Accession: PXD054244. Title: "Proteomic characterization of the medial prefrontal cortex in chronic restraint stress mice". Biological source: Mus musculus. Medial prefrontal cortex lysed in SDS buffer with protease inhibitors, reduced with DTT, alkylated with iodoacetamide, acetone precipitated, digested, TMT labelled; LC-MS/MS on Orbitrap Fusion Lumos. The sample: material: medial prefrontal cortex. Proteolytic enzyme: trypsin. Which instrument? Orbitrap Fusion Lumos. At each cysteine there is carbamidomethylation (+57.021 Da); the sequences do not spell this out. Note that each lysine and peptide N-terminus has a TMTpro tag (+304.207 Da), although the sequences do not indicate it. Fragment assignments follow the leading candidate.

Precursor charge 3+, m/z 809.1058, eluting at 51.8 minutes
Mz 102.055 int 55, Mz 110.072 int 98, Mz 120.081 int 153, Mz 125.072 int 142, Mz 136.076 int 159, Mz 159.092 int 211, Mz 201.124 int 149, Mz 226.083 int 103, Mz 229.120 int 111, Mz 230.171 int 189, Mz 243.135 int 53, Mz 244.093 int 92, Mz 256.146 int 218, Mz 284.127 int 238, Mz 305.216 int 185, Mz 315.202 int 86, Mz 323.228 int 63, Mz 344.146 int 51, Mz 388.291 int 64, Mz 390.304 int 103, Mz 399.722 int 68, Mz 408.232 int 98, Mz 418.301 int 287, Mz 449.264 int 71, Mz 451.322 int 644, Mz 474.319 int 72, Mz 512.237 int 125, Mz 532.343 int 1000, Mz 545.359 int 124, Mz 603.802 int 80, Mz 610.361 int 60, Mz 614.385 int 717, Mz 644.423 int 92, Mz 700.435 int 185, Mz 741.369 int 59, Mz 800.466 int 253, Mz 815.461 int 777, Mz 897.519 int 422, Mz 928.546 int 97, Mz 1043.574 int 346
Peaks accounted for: y1 +K (451.322), y2 +Y (614.385), y3 +W (800.466), y4 +P (897.519), y4^2 (449.264), b1 +I (418.301), b2 +N (532.343), b4 +PA (700.435), b5 +D (815.461), b6 +I (928.546), b7 +D (1043.574), a1 (390.304), DI-CO internal (201.124), EN-H2O internal (226.083), DI internal (229.120), LE internal (243.135), EN internal (244.093), PAD internal (284.127), DID internal (344.146), PADID internal (512.237), imm. E (102.055), imm. Y (136.076), imm. W (159.092), whole tag (305.216)
Proposed peptide: INPADIDLENEPWYK
Assignment confidence: confident
Modified residues: only the fixed ones | Precursor mass error: +5.5 ppm | Intensity explained: 79% | Order not shown by the fragments: P3-A4, L8-E11